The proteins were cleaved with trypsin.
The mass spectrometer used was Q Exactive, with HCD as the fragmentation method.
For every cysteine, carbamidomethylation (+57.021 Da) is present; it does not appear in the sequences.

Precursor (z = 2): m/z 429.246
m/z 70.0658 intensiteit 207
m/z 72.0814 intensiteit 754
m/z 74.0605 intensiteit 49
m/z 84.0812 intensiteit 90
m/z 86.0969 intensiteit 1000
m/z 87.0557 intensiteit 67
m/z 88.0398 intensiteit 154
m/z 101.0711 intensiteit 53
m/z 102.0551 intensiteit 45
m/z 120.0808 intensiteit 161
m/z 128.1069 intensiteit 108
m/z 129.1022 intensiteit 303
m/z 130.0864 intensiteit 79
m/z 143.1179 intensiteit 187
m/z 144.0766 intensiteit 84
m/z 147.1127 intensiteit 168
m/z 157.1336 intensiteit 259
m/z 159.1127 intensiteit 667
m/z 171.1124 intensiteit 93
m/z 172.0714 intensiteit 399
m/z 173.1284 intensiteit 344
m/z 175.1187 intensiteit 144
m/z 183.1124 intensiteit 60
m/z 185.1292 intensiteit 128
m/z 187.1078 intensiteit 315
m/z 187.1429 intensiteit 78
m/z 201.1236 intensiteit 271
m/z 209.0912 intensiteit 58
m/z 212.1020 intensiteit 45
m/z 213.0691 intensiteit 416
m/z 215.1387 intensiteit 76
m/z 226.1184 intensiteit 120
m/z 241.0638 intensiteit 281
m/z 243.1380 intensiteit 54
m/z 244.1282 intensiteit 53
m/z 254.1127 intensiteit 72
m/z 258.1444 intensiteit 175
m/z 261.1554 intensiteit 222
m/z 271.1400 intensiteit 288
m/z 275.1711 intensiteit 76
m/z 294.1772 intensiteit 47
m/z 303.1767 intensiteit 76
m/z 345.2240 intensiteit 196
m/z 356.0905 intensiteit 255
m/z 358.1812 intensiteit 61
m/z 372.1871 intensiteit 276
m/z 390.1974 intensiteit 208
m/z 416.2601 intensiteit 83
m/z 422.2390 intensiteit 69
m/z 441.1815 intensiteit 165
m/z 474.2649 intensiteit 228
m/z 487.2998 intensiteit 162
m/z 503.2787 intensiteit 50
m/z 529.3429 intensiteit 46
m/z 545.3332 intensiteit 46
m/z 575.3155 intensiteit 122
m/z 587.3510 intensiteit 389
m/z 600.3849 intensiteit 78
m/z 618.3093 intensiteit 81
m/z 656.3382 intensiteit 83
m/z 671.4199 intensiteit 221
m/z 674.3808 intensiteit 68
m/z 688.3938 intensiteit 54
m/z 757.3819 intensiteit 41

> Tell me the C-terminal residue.
That is arginine (R).

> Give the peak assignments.
175.1187 is y1, 345.2240 is y3, 474.2649 is y4, 587.3510 is y5, 294.1772 is y5^2+, 172.0714 is b2, 271.1400 is b3, 254.1127 is b3-17, 87.0557 is a1, 144.0766 is a2, 72.0814 is V immonium, 86.0969 is L/I immonium, 102.0551 is E immonium

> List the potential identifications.
NGVLEGIR
Conf.: fairly confident

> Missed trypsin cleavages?
No, none.

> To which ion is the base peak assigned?
At m/z 86.0969: L/I immonium, corresponding to the immonium ion of leucine or isoleucine.

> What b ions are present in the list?
b2 and b3.

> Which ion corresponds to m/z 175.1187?
The annotation at m/z 175.1187 is y1, which stands for the last residue (R), charge 1+.